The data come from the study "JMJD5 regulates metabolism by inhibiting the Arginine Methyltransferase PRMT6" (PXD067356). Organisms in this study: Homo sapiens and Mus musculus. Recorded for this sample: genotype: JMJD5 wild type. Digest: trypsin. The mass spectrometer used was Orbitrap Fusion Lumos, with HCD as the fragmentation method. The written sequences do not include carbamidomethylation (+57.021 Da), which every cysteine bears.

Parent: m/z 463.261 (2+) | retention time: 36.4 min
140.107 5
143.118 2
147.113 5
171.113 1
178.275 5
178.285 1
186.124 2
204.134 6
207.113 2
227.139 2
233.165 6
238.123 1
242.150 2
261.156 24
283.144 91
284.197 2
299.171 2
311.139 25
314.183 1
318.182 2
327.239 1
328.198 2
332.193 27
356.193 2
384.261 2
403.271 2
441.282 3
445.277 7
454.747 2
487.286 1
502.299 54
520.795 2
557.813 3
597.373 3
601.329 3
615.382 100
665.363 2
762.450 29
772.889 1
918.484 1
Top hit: YFLGIAGGK
Match probability: 99%
Modified residues: none | Monoisotopic mass: 924.5069 Da | Backbone bonds with an ion: 8 of 8 | Neutral mass: 924.507 Da | Residues whose order the peaks leave open: none
Ions assigned: 147.113 -> y1, 204.134 -> y2, 261.156 -> y3, 332.193 -> y4, 445.277 -> y5, 502.299 -> y6, 615.382 -> y7, 762.450 -> y8, 311.139 -> b2, 665.363 -> b6, 186.124 -> y2-H2O, 314.183 -> y4-H2O, 283.144 -> a2, 454.747 -> precursor-NH3++, 143.118 -> int LG-CO, 171.113 -> int LG, 242.150 -> int GIA, 284.197 -> int LGI, 299.171 -> int GIAG, 318.182 -> int FLG